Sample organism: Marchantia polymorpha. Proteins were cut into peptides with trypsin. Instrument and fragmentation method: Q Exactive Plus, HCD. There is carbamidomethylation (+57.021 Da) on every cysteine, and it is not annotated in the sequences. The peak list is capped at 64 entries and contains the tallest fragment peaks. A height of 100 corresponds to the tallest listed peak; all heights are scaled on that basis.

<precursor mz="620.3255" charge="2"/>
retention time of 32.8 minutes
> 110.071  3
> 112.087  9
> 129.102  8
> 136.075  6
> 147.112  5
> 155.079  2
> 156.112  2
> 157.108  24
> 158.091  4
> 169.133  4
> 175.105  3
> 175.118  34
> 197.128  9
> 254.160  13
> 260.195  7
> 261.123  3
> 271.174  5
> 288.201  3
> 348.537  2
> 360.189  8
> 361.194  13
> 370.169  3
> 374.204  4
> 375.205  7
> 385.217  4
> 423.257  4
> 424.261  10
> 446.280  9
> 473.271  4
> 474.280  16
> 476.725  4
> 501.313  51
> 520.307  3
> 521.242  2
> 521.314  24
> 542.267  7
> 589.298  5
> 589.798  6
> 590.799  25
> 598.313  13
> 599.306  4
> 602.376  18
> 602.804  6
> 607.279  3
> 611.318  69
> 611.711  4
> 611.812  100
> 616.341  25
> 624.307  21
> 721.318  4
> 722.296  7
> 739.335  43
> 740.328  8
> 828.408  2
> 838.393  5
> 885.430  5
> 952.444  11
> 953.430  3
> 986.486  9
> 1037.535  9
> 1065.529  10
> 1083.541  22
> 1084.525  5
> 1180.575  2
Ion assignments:
112.087 Imm-R-NH3
155.079 internal GP
157.108 y1-H2O
158.091 y1-NH3
175.118 y1
254.160 b2
271.174 y2-NH3
288.201 y2
370.169 b7^2
385.217 y3-NH3
476.725 b9^2
501.313 y4
542.267 y10^2
599.306 y5-NH3
607.279 b6-NH3
611.318 p-H2O^2
611.812 p-NH3^2
616.341 y5
624.307 b6
721.318 b7-H2O
722.296 b7-NH3
739.335 b7
828.408 y7
838.393 b8
885.430 y8
952.444 b9
986.486 y9
1037.535 a10
1065.529 b10
1083.541 y10
Rank 1: RPTGPDDVNLR
Probability correct: 99%
Modifications: none; Formula: C51H86N18O18; Theoretical neutral mass: 1238.6367 Da; Error: -0.2 ppm; Matched intensity: 67%; Backbone bonds with an ion: 9 of 10; Neutral mass: 1238.636 Da; Order taken from the database: P5-D6